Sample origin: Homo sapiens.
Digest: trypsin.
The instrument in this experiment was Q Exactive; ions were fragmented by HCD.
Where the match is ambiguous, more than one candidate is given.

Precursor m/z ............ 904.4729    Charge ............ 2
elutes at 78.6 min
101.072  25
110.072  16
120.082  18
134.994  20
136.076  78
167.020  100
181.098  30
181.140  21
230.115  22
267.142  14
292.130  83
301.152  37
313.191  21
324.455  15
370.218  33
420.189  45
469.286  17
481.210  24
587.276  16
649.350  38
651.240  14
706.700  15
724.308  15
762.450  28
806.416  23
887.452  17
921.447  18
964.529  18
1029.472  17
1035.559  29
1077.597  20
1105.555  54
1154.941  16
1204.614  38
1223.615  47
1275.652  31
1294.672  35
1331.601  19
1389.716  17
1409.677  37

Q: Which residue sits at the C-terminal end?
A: Lysine (K)

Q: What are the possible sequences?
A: YQQLAVALDSSYVTNK(+8)
Probability: 0.99

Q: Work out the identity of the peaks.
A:
ion	m/z
b2	292.130
Y immonium	136.076
y10	1105.555
b3	420.189
y11	1204.614
y3	370.218
y12	1275.652
Q immonium	101.072
y7	806.416
y8	921.447
y4	469.286
b5-NH3	587.276

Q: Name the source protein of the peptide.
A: Golgin subfamily A member 2 (GOLGA2, Q08379), residues 163 to 178.

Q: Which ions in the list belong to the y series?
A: y3, y4, y7, y8, y10, y11 and y12.

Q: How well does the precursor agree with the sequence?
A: Against the calculated m/z of 904.4694, the error is +3.8 ppm.